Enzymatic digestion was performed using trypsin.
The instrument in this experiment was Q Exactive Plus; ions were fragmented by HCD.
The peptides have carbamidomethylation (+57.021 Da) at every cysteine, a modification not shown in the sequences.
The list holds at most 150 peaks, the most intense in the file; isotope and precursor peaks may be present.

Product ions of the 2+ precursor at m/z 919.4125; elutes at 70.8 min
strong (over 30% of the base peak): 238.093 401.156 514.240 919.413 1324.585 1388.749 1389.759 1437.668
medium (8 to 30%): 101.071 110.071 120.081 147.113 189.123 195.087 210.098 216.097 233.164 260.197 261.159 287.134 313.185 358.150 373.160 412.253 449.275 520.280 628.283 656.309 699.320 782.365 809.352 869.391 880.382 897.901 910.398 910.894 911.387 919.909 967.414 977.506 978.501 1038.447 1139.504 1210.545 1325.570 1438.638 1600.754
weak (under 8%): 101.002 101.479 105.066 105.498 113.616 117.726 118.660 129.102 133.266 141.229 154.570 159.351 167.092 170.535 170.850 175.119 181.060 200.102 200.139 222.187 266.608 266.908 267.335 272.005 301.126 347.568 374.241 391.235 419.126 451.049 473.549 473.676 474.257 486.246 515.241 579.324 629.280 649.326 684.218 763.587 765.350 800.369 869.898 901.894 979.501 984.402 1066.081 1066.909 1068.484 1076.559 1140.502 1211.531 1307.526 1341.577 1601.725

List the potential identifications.
(+43.01)-GHYLNATAGTCEEMLK
Confidence: 0.90
Other possibilities: n/a

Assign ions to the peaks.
[(238.093, "b2"), (401.156, "b3"), (919.413, "prec^2"), (1324.585, "y12"), (1437.668, "y13"), (514.240, "b4"), (1139.504, "y10"), (1210.545, "y11"), (967.414, "y8"), (110.071, "Imm-H"), (699.320, "b6"), (373.160, "a3"), (919.909, "prec^2 M+1"), (628.283, "b5"), (910.894, "prec-NH3^2"), (210.098, "a2"), (869.391, "y15^2"), (910.398, "y7"), (260.197, "y2"), (147.113, "y1"), (911.387, "prec-NH3^2 M+1"), (520.280, "y4"), (809.352, "y6"), (287.134, "internal-NAT"), (129.102, "y1-H2O"), (800.369, "b7"), (391.235, "y3"), (1140.502, "y10 M+1"), (515.241, "b4 M+1"), (486.246, "a4"), (301.126, "internal-HY"), (869.898, "y15^2 M+1"), (649.326, "y5")]

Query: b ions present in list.
b2, b3, b4, b5, b6 and b7.

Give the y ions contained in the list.
y1, y2, y3, y4, y5, y6, y7, y8, y10, y11, y12, y13 and y15.

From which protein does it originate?
Ribulose bisphosphate carboxylase large chain (rbcL, P06292), residues 237 to 252.